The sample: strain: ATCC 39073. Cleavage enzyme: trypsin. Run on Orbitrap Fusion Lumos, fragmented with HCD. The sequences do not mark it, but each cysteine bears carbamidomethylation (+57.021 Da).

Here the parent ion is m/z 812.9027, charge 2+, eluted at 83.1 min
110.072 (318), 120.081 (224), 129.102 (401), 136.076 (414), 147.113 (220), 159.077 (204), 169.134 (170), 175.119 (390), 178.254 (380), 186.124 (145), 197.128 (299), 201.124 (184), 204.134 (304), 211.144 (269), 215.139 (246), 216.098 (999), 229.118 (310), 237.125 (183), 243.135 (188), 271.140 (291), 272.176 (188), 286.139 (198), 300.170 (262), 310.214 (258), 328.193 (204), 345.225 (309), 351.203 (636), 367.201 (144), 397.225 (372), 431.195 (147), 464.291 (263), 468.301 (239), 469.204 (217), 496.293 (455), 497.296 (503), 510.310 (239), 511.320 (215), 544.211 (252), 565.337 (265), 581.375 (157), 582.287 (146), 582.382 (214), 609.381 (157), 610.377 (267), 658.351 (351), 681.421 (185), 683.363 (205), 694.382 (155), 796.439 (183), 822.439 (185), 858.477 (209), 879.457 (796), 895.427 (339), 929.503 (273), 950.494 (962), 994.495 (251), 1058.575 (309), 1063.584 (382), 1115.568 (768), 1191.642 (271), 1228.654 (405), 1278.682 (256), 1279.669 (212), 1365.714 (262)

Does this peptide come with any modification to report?
The answer is no.

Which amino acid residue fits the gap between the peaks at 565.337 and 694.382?
The match is glutamate (E): gap 129.045, residue mass 129.043.

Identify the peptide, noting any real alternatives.
SAGMSGAIAGGAETIFGK 0.99

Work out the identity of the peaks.
120.081 → immonium F
129.102 → y1-H2O
147.113 → y1
159.077 → b2
186.124 → y2-H2O
204.134 → y2
216.098 → b3
351.203 → y3
464.291 → y4
544.211 → b7-H2O
565.337 → y5
694.382 → y6
822.439 → y8
879.457 → y9
950.494 → y10
1063.584 → y11
1191.642 → y13
1278.682 → y14

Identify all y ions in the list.
y1, y2, y3, y4, y5, y6, y8, y9, y10, y11, y13 and y14.

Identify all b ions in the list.
b2 and b3.

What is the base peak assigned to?
The ion b3 gives the peak at m/z 216.098; it corresponds to the first 3 residues (SAG), charge 1+.